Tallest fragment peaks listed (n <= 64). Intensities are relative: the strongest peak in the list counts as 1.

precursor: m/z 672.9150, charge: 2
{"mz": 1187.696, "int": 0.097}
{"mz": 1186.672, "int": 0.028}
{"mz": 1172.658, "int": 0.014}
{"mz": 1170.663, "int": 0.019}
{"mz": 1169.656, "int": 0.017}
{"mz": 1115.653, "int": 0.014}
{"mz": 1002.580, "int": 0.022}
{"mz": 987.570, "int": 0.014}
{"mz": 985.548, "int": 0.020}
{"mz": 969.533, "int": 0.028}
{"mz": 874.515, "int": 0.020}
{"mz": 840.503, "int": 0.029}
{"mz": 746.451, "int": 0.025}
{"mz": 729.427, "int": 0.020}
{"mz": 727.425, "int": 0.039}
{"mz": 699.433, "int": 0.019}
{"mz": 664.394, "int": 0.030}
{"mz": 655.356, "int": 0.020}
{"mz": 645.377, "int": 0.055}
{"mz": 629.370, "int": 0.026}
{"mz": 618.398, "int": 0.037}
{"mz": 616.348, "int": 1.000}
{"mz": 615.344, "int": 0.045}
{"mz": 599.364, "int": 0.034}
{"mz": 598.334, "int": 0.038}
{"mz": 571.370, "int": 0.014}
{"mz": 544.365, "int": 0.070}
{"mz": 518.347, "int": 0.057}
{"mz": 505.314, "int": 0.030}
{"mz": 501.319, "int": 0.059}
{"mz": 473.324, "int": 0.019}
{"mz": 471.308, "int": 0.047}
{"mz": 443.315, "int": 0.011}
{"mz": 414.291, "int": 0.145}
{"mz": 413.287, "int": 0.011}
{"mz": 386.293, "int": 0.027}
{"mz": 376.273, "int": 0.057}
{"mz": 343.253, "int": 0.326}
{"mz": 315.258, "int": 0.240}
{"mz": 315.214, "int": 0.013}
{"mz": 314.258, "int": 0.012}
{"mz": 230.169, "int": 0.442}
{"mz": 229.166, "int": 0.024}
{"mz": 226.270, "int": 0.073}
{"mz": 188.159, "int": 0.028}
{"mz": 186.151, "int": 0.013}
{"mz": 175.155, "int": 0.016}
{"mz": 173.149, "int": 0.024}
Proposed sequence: [+229.1629]-IQQQLEK[+229.1629]
Confidence: likely
Lower-ranked matches: [+229.1629]-LQQQLEK[+229.1629] - long shot
Measured neutral mass: 1343.815 Da
Peaks accounted for for the leading candidate:
tag ion	230.169
b(1)	343.253
a(1)	315.258
y(1)	376.273
b(2)	471.308
b(4)	727.425
y(3)	618.398
b(3)	599.364
parent-NH3²⁺	664.394
y(2)	505.314
b(5)	840.503
b(6)	969.533
y(4)	746.451
y(6)	1002.580
y(4)-NH3	729.427
y(6)-NH3	985.548
y(5)	874.515
a(4)	699.433
a(3)	571.370
a(2)	443.315

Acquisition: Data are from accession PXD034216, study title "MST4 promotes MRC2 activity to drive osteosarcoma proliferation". Origin (species): Homo sapiens. Proteolytic enzyme: trypsin. Tandem mass spectra were obtained on Orbitrap Fusion by means of HCD fragmentation.